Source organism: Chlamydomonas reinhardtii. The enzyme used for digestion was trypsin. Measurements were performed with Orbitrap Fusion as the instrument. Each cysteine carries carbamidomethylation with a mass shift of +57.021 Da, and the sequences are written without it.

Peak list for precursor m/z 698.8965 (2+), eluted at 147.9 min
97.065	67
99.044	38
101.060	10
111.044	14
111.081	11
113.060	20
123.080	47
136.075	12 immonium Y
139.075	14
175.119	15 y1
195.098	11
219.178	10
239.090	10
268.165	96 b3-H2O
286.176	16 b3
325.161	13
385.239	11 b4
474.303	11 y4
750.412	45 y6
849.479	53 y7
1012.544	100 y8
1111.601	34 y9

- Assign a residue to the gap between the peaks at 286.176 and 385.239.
  Difference 99.063, in line with valine (V) (residue mass 99.068).

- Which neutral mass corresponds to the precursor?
  In daltons, 1395.778, from (m/z − 1.00728) × 2.

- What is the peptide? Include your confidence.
  ATLVYVFESVLR (confidence 0.99)

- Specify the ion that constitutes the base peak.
  The peak at m/z 1012.544 is y8: the last 8 residues (YVFESVLR), charge 1+.

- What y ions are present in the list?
  y1, y4, y6, y7, y8 and y9.